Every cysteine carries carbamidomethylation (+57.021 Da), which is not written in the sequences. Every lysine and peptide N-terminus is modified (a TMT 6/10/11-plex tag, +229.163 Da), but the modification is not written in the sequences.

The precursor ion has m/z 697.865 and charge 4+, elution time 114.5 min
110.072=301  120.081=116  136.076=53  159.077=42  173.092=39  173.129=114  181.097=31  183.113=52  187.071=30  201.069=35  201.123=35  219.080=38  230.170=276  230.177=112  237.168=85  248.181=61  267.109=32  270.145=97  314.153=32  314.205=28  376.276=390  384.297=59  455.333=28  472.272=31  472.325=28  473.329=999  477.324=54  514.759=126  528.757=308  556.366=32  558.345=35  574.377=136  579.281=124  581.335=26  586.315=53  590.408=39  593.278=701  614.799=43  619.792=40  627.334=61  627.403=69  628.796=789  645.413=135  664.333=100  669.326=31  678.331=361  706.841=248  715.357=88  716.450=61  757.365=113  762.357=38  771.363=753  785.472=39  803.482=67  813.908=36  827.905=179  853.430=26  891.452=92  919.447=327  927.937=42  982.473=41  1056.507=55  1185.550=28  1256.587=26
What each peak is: y1 +K = 376.28, y2 +P = 473.33, y2²⁺ = 237.17, y3 +T = 574.38, y4 +A = 645.41, y5 +A = 716.45, y6 +S = 803.48, b3 +NGA = 472.27, b4 +N = 586.32, b5 +E = 715.36, b7 +GF = 919.45, b8 +H = 1056.51, b8²⁺ = 528.76, b9 +E = 1185.55, b9²⁺ = 593.28, b10 +A = 1256.59, b10²⁺ = 628.80, b11²⁺ +V = 678.33, b12²⁺ +G = 706.84, b13²⁺ +E = 771.36, b14²⁺ +I = 827.91, y3-H2O = 556.37, y4-H2O = 627.40, y4-H2O²⁺ = 314.21, y6-H2O = 785.47, b10-H2O²⁺ = 619.79, b11-H2O²⁺ = 669.33, b13-H2O²⁺ = 762.36, b16-H2O²⁺ = 927.94, a7 = 891.45, SA internal = 159.08, AT internal = 173.09, SL-CO internal = 173.13, SL-H2O internal = 183.11, EG internal = 187.07, MS-H2O internal = 201.07, SL internal = 201.12, MS internal = 219.08, HE internal = 267.11, ATP internal = 270.15, Imm-H = 110.07, Imm-F = 120.08, tag ion = 230.17
Assignment: NGANEGFHEAVGEIMSLSAATPK, probability 99%
Chemical formula: C115[13C]8H196N30[15N]2O39S
Backbone bonds with an ion: 17 of 22
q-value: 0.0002
Order taken from the database: N1-A3, G6-F7, M15-L17

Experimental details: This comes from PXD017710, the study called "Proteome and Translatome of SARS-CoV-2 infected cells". Sample: Homo sapiens. Sample details: run type: fraction series; material: cells; fraction: 5. Peptides were generated by digestion with trypsin. Spectra were recorded on Q Exactive HF using HCD fragmentation.